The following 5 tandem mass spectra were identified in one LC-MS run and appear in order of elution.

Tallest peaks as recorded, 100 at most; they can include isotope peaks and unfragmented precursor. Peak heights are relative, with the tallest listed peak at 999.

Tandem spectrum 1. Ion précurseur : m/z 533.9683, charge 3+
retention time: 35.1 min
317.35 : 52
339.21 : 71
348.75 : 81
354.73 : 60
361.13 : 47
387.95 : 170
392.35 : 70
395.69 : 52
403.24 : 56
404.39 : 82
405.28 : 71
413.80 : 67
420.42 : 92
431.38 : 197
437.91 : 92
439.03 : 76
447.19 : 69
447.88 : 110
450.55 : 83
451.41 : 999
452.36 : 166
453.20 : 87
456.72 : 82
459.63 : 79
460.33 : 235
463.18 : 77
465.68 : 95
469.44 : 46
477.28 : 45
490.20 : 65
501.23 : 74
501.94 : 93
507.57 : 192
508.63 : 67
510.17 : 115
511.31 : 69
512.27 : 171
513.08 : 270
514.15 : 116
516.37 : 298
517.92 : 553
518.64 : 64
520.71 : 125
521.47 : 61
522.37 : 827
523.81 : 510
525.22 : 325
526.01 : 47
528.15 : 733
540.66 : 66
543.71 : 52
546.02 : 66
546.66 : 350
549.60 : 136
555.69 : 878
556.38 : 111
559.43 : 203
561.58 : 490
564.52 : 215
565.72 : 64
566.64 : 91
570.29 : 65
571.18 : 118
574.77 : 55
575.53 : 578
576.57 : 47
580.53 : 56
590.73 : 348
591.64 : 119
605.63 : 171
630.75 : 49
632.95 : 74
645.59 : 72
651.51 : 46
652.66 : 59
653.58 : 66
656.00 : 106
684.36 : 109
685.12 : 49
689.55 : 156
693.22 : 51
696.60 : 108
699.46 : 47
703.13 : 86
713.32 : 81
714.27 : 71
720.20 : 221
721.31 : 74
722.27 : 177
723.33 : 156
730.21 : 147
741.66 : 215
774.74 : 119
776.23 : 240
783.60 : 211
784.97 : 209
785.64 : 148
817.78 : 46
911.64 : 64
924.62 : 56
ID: (tmtpro)-DIGVQSHVWVR
Confidence: 0.90
Modified residues: a TMTpro tag on the N-terminus; Mass error: -1.4 ppm; Share of listed intensity explained: 15%; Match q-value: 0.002; Protein: Diacylglycerol kinase alpha (DGKA, P23743); Measured neutral mass: 1598.883 Da; Order not fixed by the main ion series: I2-V4, W9-R11
Fragment assignments: 348.75 is y5^2+, 420.42 is b1, 460.33 is y3, 528.15 is parent-H2O^3+, 559.43 is y4, 571.18 is b8^2+, 590.73 is y10^2+ or b3, 689.55 is b4, 696.60 is y5, 783.60 is y6, 911.64 is y7

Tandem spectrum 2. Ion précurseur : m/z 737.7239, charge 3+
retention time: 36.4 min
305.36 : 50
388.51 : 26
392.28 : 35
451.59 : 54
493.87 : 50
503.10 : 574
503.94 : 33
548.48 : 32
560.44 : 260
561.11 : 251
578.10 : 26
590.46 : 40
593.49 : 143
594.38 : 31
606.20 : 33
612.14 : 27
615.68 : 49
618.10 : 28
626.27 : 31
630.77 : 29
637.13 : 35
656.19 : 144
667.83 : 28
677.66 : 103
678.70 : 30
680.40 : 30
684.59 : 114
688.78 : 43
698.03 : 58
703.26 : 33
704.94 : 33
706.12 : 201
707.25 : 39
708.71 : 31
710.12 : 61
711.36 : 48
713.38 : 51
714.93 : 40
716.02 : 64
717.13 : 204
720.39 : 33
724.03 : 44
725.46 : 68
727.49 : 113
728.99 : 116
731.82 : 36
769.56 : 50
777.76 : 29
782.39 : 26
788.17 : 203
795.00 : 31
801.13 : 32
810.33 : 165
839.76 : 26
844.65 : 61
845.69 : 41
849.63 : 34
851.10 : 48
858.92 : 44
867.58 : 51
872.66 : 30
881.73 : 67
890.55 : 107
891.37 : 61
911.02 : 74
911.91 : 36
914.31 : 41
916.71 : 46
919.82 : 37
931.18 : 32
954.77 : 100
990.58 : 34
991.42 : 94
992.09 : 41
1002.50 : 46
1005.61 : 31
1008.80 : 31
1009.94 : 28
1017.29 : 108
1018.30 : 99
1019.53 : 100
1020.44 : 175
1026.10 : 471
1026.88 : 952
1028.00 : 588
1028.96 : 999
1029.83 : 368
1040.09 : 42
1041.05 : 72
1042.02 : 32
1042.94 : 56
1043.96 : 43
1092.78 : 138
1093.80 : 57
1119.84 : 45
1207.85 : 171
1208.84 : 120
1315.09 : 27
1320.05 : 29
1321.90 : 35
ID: (tmtpro)-SSNPSISDDSYFRK(tmtpro)
Confidence: 0.99
Modified residues: a TMTpro tag on the N-terminus and a TMTpro tag on K14; Mass error: +1.5 ppm; Share of listed intensity explained: 20%; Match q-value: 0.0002; Protein: SURP and G-patch domain-containing protein 2 (SUGP2, Q8IX01); Measured neutral mass: 2210.150 Da; Order not fixed by the main ion series: S2-N3, P4-I6, S10-K14
Fragment assignments: 392.28 is b1, 503.10 is y5^2+, 560.44 is y6^2+, 593.49 is b3, 594.38 is b3 13C, 618.10 is y7^2+, 810.33 is y11^2+, 890.55 is b6, 891.37 is b6 13C, 1092.78 is b8, 1093.80 is b8 13C, 1119.84 is y6, 1207.85 is b9, 1208.84 is b9 13C, 1321.90 is y8

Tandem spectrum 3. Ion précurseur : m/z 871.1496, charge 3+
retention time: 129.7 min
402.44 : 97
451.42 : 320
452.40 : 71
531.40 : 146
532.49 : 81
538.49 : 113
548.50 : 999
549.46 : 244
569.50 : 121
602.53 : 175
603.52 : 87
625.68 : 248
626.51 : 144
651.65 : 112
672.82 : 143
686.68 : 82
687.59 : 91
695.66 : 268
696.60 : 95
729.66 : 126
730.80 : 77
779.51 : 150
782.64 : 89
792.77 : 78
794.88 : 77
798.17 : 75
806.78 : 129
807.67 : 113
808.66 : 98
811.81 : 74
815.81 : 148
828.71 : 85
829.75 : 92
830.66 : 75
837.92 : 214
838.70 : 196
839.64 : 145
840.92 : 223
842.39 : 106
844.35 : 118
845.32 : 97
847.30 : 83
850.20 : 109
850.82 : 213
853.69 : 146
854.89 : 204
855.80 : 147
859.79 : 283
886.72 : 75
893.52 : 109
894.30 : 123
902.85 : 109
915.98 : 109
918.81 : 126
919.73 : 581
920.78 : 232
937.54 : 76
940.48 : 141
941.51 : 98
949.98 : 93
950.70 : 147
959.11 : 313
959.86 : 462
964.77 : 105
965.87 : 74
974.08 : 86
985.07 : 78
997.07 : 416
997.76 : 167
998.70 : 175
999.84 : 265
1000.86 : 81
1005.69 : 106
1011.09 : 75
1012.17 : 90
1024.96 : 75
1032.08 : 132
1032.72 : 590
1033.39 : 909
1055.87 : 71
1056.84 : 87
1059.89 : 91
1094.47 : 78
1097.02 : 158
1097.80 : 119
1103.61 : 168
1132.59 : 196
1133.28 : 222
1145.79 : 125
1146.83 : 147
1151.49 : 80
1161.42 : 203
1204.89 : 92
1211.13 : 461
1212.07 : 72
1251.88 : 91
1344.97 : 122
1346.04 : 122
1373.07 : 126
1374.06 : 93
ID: (tmtpro)-VC(cam)LEIPQEVSQSELFPK(tmtpro)
Confidence: 0.99
Modified residues: a TMTpro tag on the N-terminus, carbamidomethylation on C2 and a TMTpro tag on K17; Mass error: +1.7 ppm; Share of listed intensity explained: 26%; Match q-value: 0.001; Protein: Lysine-specific demethylase 4A (KDM4A, O75164); Measured neutral mass: 2610.427 Da; Order not fixed by the main ion series: V1-I5, P6-Q11
Fragment assignments: 451.42 is y1, 452.40 is y1 13C, 548.50 is y2, 549.46 is y2 13C, 695.66 is y3, 696.60 is y3 13C, 794.88 is b11^2+, 847.30 is y12^2+, 902.85 is b13^2+, 919.73 is b5, 920.78 is b5 13C, 937.54 is y5, 959.11 is b14^2+, 998.70 is b6-H2O, 1032.72 is b15^2+

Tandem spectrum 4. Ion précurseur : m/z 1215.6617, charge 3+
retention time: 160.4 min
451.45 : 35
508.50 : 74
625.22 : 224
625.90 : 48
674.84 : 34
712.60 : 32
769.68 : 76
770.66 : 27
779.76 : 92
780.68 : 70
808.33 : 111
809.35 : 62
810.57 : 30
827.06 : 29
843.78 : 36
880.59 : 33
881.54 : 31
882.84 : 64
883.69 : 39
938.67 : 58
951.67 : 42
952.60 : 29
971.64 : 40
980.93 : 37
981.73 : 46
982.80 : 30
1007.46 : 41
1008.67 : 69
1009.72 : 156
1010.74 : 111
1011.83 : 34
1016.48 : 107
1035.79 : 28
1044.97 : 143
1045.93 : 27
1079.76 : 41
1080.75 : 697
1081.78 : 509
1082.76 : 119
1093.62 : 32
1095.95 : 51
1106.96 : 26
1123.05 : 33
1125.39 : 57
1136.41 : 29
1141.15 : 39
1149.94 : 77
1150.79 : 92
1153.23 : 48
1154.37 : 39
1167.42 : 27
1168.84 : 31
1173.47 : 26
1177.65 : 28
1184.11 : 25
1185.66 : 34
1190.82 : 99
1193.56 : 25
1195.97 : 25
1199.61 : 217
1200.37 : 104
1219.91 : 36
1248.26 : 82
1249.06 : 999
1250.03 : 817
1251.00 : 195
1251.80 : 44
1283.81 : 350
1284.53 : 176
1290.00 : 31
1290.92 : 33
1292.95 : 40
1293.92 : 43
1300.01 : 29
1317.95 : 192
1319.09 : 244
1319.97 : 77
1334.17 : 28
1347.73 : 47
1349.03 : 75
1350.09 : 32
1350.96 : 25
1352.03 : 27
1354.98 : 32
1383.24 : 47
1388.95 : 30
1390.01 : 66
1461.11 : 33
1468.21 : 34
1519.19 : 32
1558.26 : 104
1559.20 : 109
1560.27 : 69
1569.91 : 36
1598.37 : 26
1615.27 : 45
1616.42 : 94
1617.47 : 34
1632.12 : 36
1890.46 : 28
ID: (tmtpro)-STSASAEAAPDGPALEEAAGPLVPGLVLGGFGK(tmtpro)
Confidence: 0.99
Modified residues: a TMTpro tag on the N-terminus and a TMTpro tag on K33; Mass error: +1.1 ppm; Share of listed intensity explained: 56%; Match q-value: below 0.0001; Protein: ATP-dependent RNA helicase DDX51 (DDX51, Q8N8A6); Measured neutral mass: 3643.963 Da; Order not fixed by the main ion series: S1-E7, P10-D11, G12-A19, L22-V23, P24-V27, G30-F31
Fragment assignments: 451.45 is y1, 508.50 is y2, 625.22 is y10^2+, 712.60 is y4, 769.68 is y5, 770.66 is y5 13C, 779.76 is y13^2+, 808.33 is y14^2+, 882.84 is y6, 883.69 is y6 13C, 938.67 is b7, 1009.72 is b8, 1010.74 is b8 13C, 1016.48 is b19^2+, 1044.97 is b20^2+, 1080.75 is b9, 1081.78 is b9 13C, 1199.61 is b23^2+, 1249.06 is y10, 1250.03 is y10 13C, 1292.95 is b11, 1319.09 is y25^2+, 1461.11 is y12, 1558.26 is y13, 1559.20 is y13 13C, 1615.27 is y14

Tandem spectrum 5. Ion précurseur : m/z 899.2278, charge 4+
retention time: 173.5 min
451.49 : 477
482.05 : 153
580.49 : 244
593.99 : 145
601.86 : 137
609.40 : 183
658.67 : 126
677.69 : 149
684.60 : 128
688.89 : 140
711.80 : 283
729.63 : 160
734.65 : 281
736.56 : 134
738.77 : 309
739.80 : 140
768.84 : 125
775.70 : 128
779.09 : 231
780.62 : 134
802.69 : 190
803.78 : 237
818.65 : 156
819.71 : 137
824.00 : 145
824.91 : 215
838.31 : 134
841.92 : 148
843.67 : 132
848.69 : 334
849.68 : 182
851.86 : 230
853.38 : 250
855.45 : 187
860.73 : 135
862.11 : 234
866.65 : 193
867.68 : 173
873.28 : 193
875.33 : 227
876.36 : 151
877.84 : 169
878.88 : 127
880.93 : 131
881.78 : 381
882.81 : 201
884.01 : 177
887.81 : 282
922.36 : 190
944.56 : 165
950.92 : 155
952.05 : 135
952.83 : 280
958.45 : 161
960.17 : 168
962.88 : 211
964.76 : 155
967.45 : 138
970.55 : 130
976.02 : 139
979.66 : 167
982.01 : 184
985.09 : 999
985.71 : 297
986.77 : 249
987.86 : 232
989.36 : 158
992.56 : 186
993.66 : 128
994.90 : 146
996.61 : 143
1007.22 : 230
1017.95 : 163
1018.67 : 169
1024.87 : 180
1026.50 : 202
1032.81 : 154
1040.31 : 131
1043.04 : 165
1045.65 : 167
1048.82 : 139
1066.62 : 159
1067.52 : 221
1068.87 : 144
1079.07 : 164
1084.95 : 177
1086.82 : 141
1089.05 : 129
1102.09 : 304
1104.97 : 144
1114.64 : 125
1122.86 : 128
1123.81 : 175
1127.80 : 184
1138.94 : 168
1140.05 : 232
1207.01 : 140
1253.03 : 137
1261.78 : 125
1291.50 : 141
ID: (tmtpro)-GNTLLWDIVQDEDAVNLSEGLINEAEK(tmtpro)
Confidence: 0.90
Modified residues: a TMTpro tag on the N-terminus and a TMTpro tag on K27; Mass error: +1.8 ppm; Share of listed intensity explained: 5%; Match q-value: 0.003; Protein: Ubiquitin carboxyl-terminal hydrolase 34 (USP34, Q70CQ2); Measured neutral mass: 3592.882 Da; Order not fixed by the main ion series: G1-A14, V15-N23, E24-A25
Fragment assignments: 451.49 is y1, 580.49 is y2, 780.62 is y4, 860.73 is y13^2+

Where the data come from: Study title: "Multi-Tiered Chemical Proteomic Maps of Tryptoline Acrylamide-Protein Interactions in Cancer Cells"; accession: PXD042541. Material from Homo sapiens was analysed. Sample details: strain: Ramos; material: cells. Protease used: trypsin. Fragmentation was carried out by CID. Fragment m/z values are accurate only to about 0.5.